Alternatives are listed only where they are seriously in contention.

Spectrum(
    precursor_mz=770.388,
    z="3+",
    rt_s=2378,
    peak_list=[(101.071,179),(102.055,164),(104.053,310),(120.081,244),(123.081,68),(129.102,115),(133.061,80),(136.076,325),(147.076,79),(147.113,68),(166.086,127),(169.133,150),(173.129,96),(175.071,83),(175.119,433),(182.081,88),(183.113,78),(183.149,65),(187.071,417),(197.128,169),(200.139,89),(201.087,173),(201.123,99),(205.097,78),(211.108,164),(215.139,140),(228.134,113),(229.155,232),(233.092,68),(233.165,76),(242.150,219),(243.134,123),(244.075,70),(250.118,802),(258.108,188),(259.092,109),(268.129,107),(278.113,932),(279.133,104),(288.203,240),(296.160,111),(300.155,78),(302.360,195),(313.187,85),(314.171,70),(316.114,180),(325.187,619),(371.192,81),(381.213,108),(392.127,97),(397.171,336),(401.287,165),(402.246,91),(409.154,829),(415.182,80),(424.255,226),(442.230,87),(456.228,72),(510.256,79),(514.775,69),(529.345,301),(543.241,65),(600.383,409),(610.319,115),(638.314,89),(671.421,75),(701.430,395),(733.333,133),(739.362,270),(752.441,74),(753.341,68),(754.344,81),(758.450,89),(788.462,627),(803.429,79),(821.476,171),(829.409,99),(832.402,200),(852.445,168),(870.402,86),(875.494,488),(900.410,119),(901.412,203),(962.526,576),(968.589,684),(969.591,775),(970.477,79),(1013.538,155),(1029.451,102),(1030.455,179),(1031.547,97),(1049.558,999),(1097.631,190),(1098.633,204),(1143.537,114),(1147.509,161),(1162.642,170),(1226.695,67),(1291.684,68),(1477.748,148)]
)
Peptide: NYMPVQVGEEISSSSTAQIIR
Probability: 99%
Lower-ranked matches: none close
Elemental formula: C98H161N27O35S
Calculated monoisotopic mass: 2308.1369 Da
Explained intensity: 62%
Bond coverage: 16 of 20
Neutral mass: 2308.142 Da
Order not fixed by the main ion series: N1-Y2, P4-Q6, G8-E9
Peak identities: y1+ (175.119) | y2+ (288.203) | y3+ (401.287) | y4+ (529.345) | y5+ (600.383) | y6+ (701.430) | y7+ (788.462) | y8+ (875.494) | y9+ (962.526) | y10+ (1049.558) | y11+ (1162.642) | y12+ (1291.684) | y14+ (1477.748) | b2+ (278.113) | b3+ (409.154) | b6+ (733.333) | b7+ (832.402) | b10+ (1147.509) | y10-H2O+ (1031.547) | b3-NH3+ (392.127) | a2+ (250.118) | int. SS-CO (147.076) | int. PV-CO (169.133) | int. IS-CO (173.129) | int. SS (175.071) | int. IS-H2O (183.113) | int. GE (187.071) | int. PV (197.128) | int. VQ-CO (200.139) | int. IS (201.123) | int. EI-CO (215.139) | int. VQ (228.134) | int. QI (242.150) | int. EI (243.134) | int. EE (259.092) | int. AQI (313.187) | int. GEE (316.114) | int. PVQ (325.187) | int. VGEE (415.182) | int. PVQV (424.255) | int. MPVQ (456.228) | int. PVQVGE (610.319) | imm(Q) (101.071) | imm(E) (102.055) | imm(M) (104.053) | imm(Y) (136.076)

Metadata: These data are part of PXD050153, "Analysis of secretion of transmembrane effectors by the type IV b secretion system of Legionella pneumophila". Species: Legionella pneumophila. Protease used: trypsin. Spectra from Q Exactive, fragmentation method HCD.